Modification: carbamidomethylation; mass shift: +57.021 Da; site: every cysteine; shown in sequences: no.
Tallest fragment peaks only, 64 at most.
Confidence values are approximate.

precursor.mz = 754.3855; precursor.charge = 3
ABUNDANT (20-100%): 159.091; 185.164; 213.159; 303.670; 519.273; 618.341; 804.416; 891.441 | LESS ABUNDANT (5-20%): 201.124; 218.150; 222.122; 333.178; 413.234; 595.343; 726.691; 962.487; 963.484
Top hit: IVEALSLAEQGGMASWVSVDAK
Est. probability: 0.90
Formula: C99H161N25O33S; Calculated monoisotopic mass: 2260.1409 Da; Precursor error: -2.8 ppm; Intensity explained: 72%; Bond coverage: 9 of 21; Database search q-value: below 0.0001; Source protein: Small ribosomal subunit protein uS4 (rpsD, A0AB74D970); Location: 156-177; Stretches of unproven order: I1-V2, E3-A4, L5-M13, S18-V19, A21-K22
Explained peaks: 185.16 [a2], 519.27 [y5], 891.44 [y8], 618.34 [y6], 804.42 [y7], 213.16 [b2], 159.09 [W immonium], 963.48 [y9 iso1], 218.15 [y2], 962.49 [y9], 595.34 [b6-H2O], 201.12 [y2-NH3], 333.18 [y3], 413.23 [b4]

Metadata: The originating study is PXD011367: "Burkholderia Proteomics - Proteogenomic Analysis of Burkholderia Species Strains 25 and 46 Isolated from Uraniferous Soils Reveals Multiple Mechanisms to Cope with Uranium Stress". The origin of the sample is Burkholderia sp. H5.7(2011). Two Burkholderia strains isolated from uranium-contaminated soil were grown in microcosms with or without uranyl nitrate to study how they cope with uranium stress. Cell proteomes from treated and untreated cultures at day 1, the time of maximum uranium depletion, were compared by label-free shotgun proteomics alongside genome sequencing. Enzymatic digestion was performed using trypsin. Spectra were acquired on Q Exactive.